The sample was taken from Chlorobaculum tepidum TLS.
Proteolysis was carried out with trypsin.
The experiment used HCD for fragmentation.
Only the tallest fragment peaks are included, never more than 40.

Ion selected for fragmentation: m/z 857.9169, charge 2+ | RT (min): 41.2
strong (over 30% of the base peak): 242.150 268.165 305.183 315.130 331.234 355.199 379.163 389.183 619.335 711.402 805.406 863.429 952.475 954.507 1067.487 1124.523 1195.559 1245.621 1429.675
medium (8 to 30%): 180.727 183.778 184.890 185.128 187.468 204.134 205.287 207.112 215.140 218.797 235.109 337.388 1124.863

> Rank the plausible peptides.
1) ATLSFAGDFGEQSVTGK (0.99)

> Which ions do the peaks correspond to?
mz,ion
204.134,y2
207.112,int SF-28
215.140,int TL
235.109,int SF
268.165,b3-18
305.183,y3
315.130,int GEQ
355.199,b4-18
805.406,y8
952.475,y9
1124.523,y11
1195.559,y12

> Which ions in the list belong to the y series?
y2, y3, y8, y9, y11 and y12.

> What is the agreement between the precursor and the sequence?
The calculated m/z comes out at 857.9178, for an error of -1.0 ppm.

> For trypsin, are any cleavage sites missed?
It has none.